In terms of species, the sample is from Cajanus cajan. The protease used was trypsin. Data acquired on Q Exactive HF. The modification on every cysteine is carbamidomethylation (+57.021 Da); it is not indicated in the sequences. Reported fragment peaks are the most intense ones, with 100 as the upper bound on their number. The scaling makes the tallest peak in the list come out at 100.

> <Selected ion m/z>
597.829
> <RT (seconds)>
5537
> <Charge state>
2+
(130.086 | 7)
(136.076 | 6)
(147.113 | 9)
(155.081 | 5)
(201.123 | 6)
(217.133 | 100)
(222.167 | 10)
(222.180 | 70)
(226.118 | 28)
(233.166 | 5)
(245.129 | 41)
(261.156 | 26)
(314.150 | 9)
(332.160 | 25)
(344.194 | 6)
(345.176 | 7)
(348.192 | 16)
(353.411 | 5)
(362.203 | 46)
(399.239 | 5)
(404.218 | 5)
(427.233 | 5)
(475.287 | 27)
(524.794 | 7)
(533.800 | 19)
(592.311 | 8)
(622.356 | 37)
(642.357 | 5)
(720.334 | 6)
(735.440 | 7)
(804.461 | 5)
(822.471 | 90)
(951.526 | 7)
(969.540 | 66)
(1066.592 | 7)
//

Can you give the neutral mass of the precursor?
In daltons, 1193.643, from (m/z − 1.00728) × 2.

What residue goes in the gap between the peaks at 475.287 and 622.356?
Gap of 147.069 observed, consistent with residue mass 147.068 for phenylalanine (F).

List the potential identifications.
1) GAPFSLFLTNK (99%)

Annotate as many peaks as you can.
130.086  y1-NH3
147.113  y1
201.123  internal SL
217.133  internal PF-CO
226.118  b3
245.129  internal PF
261.156  y2
314.150  internal PFS-H2O
332.160  internal PFS
344.194  y3-H2O
345.176  y3-NH3
348.192  internal FSL
362.203  y3
475.287  y4
524.794  y9-H2O++
533.800  y9++
592.311  internal PFSLF
622.356  y5
735.440  y6
804.461  y7-H2O
822.471  y7
951.526  y8-H2O
969.540  y8
1066.592  y9

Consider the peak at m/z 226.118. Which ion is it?
The ion observed at m/z 226.118 is b3. It represents the first 3 residues (GAP), charge 1+.

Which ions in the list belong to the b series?
b3.

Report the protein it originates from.
3-hydroxyisobutyryl-CoA hydrolase (KK1_016091, A0A151T3H3), residues 326 to 336.